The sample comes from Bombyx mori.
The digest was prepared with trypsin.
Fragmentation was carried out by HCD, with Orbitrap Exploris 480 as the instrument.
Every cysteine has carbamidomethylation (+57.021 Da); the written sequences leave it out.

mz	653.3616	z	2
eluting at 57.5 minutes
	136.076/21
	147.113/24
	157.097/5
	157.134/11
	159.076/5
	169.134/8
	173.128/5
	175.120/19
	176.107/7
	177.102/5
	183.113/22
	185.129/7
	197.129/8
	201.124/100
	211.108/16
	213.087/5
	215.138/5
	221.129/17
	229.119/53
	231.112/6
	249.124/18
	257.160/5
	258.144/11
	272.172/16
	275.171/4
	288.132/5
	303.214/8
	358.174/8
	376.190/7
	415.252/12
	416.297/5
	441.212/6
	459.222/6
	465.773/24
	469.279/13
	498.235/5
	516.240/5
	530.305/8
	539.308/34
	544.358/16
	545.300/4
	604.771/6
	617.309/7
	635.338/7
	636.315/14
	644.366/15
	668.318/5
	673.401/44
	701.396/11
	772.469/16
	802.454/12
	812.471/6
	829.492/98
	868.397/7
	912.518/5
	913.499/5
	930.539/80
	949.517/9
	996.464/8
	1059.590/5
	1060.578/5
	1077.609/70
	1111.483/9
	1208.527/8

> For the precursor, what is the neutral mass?
Evaluating 2 × (m/z − 1.00728) gives 1304.709 Da.

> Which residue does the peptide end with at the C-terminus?
Lysine (K).

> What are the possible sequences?
EVFTGVEQLRK (0.99)

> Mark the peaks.
147.113: y1
157.097: int GV
159.076: int TG
201.124: a2
211.108: b2-H2O
221.129: int FT-CO
229.119: b2
231.112: int FT-H2O
249.124: int FT
258.144: int TGV
303.214: y2
358.174: b3-H2O
376.190: b3
415.252: y7^2
416.297: y3
459.222: b4-H2O
465.773: y8^2
530.305: y9-H2O^2
539.308: y9^2
544.358: y4
673.401: y5
772.469: y6
812.471: y7-NH3
829.492: y7
930.539: y8
1059.590: y9-H2O
1060.578: y9-NH3
1077.609: y9

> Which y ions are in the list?
y1, y2, y3, y4, y5, y6, y7, y8 and y9.

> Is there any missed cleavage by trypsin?
1 left uncut: after R10.

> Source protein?
Eukaryotic translation initiation factor 3 subunit M (101737255, A0A8R1WIC7), residues 141 to 151.

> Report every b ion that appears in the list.
b2 and b3.